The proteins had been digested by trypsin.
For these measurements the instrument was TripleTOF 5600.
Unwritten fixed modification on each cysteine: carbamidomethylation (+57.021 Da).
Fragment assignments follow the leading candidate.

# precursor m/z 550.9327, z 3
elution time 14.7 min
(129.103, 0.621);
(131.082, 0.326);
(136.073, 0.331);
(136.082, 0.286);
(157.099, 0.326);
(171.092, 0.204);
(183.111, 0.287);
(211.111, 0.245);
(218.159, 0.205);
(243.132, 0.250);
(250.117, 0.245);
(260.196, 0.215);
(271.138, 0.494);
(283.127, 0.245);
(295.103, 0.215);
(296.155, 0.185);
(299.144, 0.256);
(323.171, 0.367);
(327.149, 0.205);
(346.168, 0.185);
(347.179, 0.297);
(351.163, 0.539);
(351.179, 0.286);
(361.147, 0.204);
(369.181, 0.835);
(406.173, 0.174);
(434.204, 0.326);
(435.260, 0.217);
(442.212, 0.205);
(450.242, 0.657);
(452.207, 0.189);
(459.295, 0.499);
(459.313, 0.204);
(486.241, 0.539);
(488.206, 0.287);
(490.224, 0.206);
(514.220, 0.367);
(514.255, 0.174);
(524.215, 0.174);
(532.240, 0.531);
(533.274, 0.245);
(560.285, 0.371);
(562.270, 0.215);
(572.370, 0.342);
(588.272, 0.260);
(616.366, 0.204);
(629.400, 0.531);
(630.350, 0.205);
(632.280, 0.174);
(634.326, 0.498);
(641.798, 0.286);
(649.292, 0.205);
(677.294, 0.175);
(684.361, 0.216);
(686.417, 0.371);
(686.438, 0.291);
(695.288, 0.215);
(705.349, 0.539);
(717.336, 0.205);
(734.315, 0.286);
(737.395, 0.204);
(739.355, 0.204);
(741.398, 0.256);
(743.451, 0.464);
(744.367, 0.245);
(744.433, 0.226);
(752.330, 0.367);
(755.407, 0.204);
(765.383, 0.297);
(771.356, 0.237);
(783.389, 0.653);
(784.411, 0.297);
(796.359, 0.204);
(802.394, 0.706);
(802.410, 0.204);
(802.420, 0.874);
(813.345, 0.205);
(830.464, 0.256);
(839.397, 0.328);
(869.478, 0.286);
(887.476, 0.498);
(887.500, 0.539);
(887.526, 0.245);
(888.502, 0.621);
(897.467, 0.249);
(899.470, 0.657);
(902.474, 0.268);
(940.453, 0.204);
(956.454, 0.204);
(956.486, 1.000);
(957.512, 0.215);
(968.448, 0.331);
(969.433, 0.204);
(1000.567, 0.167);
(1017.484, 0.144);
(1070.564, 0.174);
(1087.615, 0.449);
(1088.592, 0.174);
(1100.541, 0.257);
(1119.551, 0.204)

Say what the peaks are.
y4 533.274, y5 634.326, y6 705.349, y7 802.410, y8 899.470, y8++ 450.242, y9 956.486, y10 1119.551, y10++ 560.285, y11++ 641.798, b2 211.111, b4 369.181, b5 532.240, b7 752.330, b10 1017.484, y1-H2O 129.103, y7-H2O 784.411, b3-H2O 250.117, b4-H2O 351.163, b5-H2O 514.220, b6-H2O 677.294, b7-H2O 734.315, a2 183.111, internal GPPA 323.171, imm(Y) 136.073

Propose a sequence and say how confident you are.
[-17.0265]-QVGTYYGPPATWEAK (prob. 0.99)

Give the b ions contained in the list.
b2, b4, b5, b7 and b10.

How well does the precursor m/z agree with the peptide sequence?
+2.2 ppm, based on a calculated m/z of 550.9315.